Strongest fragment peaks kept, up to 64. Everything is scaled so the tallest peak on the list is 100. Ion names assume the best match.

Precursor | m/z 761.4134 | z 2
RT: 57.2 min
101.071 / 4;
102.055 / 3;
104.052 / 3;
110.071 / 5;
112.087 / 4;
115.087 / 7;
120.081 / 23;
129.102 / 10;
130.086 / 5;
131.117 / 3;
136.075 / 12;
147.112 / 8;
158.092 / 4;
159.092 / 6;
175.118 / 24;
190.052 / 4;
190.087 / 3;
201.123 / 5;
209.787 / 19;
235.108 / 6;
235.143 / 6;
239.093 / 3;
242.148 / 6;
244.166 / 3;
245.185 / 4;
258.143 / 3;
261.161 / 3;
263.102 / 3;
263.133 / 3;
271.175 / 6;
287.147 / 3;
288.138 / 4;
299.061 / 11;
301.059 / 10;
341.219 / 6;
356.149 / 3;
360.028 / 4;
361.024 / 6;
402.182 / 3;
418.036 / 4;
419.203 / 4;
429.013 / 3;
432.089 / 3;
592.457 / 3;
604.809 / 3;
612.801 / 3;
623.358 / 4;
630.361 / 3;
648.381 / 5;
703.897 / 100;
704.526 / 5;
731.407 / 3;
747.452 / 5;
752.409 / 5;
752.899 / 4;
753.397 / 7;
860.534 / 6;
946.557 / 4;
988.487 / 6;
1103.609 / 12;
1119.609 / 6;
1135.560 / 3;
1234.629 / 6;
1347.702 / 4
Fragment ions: y(1) (175.118) | y(5) (648.381) | y(6) (747.452) | y(7) (860.534) | y(9) (1103.609) | y(10) 2+ (630.361) | y(11) 2+ (703.897) | b(2) (263.102) | b(3) (419.203) | b(8) (988.487) | b(9) (1135.560) | b(10) (1234.629) | b(11) (1347.702) | y(1)-NH3 (158.092) | y(2)-NH3 (271.175) | b(3)-NH3 (402.182) | a(2) (235.108) | precursor-H2O 2+ (752.409) | precursor-NH3 2+ (752.899) | imm E (102.055) | imm R-NH3 (112.087) | imm F (120.081) | precursor-NH3 2+ 13C (753.397)
Putative peptide: DFRNEIVNFVLR (0.99)
Modified residues: none
Formula: C69H108N20O19
Error: +1.5 ppm
Bonds covered: 10 of 11
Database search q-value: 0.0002
Order taken from the database: N4-E5

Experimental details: The enzyme used for digestion was trypsin. The peptides were measured on Q Exactive HF.